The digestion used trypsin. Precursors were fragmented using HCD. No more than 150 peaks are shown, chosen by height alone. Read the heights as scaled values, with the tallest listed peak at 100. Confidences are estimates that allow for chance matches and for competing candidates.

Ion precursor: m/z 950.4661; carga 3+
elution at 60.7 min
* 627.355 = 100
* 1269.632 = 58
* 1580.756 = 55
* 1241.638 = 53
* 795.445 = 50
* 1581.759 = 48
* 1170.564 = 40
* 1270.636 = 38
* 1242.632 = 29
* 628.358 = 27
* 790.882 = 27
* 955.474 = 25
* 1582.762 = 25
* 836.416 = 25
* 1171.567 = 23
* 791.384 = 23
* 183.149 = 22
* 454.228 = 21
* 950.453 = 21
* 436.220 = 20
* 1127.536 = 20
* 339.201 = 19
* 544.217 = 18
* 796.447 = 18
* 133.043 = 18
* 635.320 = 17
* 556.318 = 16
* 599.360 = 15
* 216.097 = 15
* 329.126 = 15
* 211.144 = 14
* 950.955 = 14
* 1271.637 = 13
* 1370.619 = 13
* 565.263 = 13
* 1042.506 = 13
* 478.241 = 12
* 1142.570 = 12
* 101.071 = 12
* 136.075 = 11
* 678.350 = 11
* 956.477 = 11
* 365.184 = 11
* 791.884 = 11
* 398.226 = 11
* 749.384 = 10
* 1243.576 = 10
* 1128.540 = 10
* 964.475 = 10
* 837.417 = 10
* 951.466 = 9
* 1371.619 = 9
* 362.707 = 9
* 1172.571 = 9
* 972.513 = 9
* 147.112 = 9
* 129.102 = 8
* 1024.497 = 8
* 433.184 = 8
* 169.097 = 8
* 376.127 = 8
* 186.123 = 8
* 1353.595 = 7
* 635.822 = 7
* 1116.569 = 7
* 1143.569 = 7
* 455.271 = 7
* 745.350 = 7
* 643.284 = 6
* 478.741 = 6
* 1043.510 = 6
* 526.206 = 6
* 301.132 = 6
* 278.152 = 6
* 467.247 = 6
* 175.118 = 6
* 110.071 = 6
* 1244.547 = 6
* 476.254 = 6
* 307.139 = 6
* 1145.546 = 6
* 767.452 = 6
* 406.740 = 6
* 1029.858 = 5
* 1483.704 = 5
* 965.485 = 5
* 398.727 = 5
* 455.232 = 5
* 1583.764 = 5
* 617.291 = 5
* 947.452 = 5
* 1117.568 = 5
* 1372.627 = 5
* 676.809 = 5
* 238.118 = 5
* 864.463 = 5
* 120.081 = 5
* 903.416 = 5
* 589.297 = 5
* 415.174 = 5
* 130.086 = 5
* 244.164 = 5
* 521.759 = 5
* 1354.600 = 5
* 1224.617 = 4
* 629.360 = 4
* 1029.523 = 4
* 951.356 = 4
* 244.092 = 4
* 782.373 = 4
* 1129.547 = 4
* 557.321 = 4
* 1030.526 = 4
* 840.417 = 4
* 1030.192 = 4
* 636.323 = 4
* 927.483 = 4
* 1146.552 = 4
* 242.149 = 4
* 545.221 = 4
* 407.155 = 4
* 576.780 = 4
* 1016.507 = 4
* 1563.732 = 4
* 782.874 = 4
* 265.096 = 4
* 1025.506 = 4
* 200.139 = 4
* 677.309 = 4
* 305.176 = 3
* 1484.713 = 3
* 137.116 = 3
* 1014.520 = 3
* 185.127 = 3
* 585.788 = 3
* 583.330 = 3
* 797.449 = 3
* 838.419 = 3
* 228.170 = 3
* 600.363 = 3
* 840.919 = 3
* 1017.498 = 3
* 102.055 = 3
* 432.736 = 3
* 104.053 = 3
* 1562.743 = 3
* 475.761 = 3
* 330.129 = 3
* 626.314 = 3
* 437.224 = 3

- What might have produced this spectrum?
  * RGQLTAPAC[+57.0215]SQVPLQDYQSALEASMK [0.99]

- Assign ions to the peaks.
  101.071 [imm. Q], 102.055 [imm. E], 104.053 [imm. M], 129.102 [y1-H2O], 130.086 [y1-NH3], 133.043 [imm. C(cam)], 136.075 [imm. Y], 147.112 [y1], 169.097 [internal-AP], 183.149 [internal-PL-CO], 185.127 [internal-AL], 211.144 [internal-PL], 216.097 [internal-SQ], 242.149 [internal-QL], 244.092 [internal-QD], 278.152 [y2], 305.176 [b6-H2O++], 329.126 [internal-PAC[+57.0215]], 330.129 [internal-PAC[+57.0215] 13C], 339.201 [internal-PLQ], 362.707 [b7++], 365.184 [y3], 376.127 [internal-C[+57.0215]SQ], 398.226 [b8++], 398.727 [b8++ 13C], 407.155 [internal-QDY], 436.220 [y4], 437.224 [y4 13C], 454.228 [internal-PLQD], 455.232 [internal-PLQD 13C], 455.271 [b4], 478.241 [b9++], 478.741 [b9++ 13C], 521.759 [b10++], 544.217 [internal-PAC[+57.0215]SQ], 545.221 [internal-PAC[+57.0215]SQ 13C], 556.318 [b5], 557.321 [b5 13C], 565.263 [y5], 576.780 [b11-H2O++], 585.788 [b11++], 599.360 [a6], 600.363 [a6 13C], 617.291 [internal-PLQDY], 626.314 [b12-H2O++], 627.355 [b6], 628.358 [b6 13C], 629.360 [b6 13C2], 635.320 [b12++], 635.822 [b12++ 13C], 636.323 [b12++ 13C2], 643.284 [internal-PAC[+57.0215]SQV], 676.809 [y12-H2O++], 677.309 [y12-H2O++ 13C], 678.350 [y6], 745.350 [internal-PLQDYQ], 749.384 [y7], 767.452 [a8], 782.373 [y14-NH3++], 782.874 [y14-NH3++ 13C], 790.882 [y14++], 791.384 [y14++ 13C], 791.884 [y14++ 13C2], 795.445 [b8], 796.447 [b8 13C], 797.449 [b8 13C2], 836.416 [y8], 837.417 [y8 13C], 838.419 [y8 13C2], 840.417 [y15++], 840.919 [y15++ 13C], 927.483 [a9], 947.452 [y9-NH3], 955.474 [b9], 956.477 [b9 13C], 964.475 [y9], 965.485 [y9 13C], 1024.497 [b10-H2O], 1025.506 [b10-H2O 13C], 1042.506 [b10], 1043.510 [b10 13C], 1127.536 [y10], 1128.540 [y10 13C], 1129.547 [y10 13C2], 1142.570 [a11], 1143.569 [a11 13C], 1170.564 [b11], 1171.567 [b11 13C], 1172.571 [b11 13C2], 1241.638 [a12], 1242.632 [a12 13C], 1269.632 [b12], 1270.636 [b12 13C], 1271.637 [b12 13C2], 1353.595 [y12-NH3], 1354.600 [y12-NH3 13C], 1370.619 [y12], 1371.619 [y12 13C], 1372.627 [y12 13C2], 1483.704 [y13], 1484.713 [y13 13C], 1562.743 [y14-H2O], 1563.732 [y14-NH3], 1580.756 [y14], 1581.759 [y14 13C], 1582.762 [y14 13C2], 1583.764 [y14 13C3]

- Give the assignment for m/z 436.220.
  Identity of m/z 436.220: y4 - the last 4 residues (ASMK), charge 1+.

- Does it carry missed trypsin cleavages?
  1 left uncut: after R1.

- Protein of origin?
  Enoyl-[acyl-carrier-protein] reductase, mitochondrial (MECR, Q9BV79), residues 337 to 362.

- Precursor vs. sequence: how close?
  Theoretical m/z = 950.4689, thus error = -2.9 ppm.